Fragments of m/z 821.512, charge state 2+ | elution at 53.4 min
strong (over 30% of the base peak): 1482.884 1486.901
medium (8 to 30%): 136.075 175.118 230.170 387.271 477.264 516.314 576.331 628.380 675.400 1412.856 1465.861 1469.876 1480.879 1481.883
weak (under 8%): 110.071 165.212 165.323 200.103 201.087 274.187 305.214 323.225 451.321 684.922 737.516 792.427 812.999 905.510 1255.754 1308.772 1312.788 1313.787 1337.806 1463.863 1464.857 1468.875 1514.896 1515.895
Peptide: (tmtpro)-K(tmtpro)LFEELVR
Match probability: 99%
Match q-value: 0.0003
Taxon: Homo sapiens
Stretches of unproven order: F3-E4
Peak assignments: y1 = 175.118, y4 = 516.314, y3 = 387.271, b5^2+ = 628.380, y7 = 905.510, b1 = 737.516, b6^2+ = 684.922, tag ion = 305.214, p-NH3^2+ = 812.999, b5 = 1255.754, y2 = 274.187, y6 = 792.427

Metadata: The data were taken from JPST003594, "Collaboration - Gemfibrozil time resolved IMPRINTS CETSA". Source organism: Homo sapiens. Experimental condition: strain: PC3; fraction: 18. The protease here was trypsin. MS instrument: Q Exactive | fragmentation: HCD.